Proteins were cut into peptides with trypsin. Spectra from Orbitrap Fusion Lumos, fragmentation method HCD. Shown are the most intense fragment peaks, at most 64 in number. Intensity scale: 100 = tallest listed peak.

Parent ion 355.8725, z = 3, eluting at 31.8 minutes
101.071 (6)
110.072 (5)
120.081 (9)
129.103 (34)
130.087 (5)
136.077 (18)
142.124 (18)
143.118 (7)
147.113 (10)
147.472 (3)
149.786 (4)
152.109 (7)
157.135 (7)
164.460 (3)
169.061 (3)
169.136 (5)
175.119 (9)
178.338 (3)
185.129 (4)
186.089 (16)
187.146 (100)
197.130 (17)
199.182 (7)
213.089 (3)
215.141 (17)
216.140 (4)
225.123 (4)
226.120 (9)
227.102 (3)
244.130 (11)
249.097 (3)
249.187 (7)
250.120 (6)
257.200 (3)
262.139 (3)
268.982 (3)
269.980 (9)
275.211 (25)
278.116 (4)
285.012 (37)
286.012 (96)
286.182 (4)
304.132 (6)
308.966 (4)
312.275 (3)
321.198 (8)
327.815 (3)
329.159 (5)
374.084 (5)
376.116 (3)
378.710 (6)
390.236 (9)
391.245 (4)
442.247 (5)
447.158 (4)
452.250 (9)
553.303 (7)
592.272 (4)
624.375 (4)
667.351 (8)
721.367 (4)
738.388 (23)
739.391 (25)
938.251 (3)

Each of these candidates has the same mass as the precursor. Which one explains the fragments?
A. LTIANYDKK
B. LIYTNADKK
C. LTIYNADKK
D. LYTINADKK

Best fit: A

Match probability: 0.99
Fragment annotation:
y1-18 129.10
y1-17 130.09
immonium Y 136.08
y1 147.11
a2 187.15
b2-18 197.13
b2 215.14
y2-18 257.20
y2 275.21
y3 390.24
y4 553.30
y5 667.35
y6-17 721.37
y6 738.39